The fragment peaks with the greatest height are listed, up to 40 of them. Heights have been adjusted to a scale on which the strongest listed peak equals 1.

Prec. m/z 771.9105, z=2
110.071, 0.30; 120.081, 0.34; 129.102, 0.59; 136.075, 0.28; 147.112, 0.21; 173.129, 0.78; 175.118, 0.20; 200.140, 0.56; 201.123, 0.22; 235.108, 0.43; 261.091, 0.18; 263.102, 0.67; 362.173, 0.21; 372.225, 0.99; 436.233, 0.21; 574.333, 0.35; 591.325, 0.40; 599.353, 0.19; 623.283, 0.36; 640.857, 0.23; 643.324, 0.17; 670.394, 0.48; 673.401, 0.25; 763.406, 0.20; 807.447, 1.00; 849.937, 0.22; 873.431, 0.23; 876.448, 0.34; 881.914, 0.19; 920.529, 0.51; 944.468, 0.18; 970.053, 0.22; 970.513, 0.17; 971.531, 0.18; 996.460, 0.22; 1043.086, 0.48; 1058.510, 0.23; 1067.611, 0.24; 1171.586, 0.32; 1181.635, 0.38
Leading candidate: DFVNFIHANLPGAK
Assignment confidence: 0.99
Could also be: none
Mods: none
Chemical formula: C72H107N19O19
Calculated mass: 1541.7991 Da
Error: +4.8 ppm
Source protein: Cys/Met metabolism pyridoxal-phosphate-dependent protein (Celly_3067, F0RDE2)
Taxon: Cellulophaga lytica
Measured neutral mass: 1541.806 Da
Order taken from the database: D1-F2, P11-A13
Ion assignments:
y1: 147.112
y4: 372.225
y6: 599.353
y7: 670.394
y8: 807.447
y9: 920.529
y10: 1067.611
y11: 1181.635
y11++: 591.325
y12++: 640.857
b2: 263.102
b3: 362.173
b5: 623.283
b7: 873.431
b8: 944.468
b9: 1058.510
b10: 1171.586
y1-H2O: 129.102
y2-H2O: 200.140
y2-NH3: 201.123
a2: 235.108
precursor-NH3++: 763.406
int IHAN: 436.233
immonium H: 110.071
immonium F: 120.081

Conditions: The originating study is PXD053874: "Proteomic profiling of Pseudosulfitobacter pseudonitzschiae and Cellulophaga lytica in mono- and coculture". Species in the dataset: Cellulophaga lytica and Pseudosulfitobacter pseudonitzschiae. Sample details: material: cells from agar colonies; medium: RMAR agar (1.2% agar). For digestion, trypsin was used. Spectra from Orbitrap Exploris 480, fragmentation method HCD.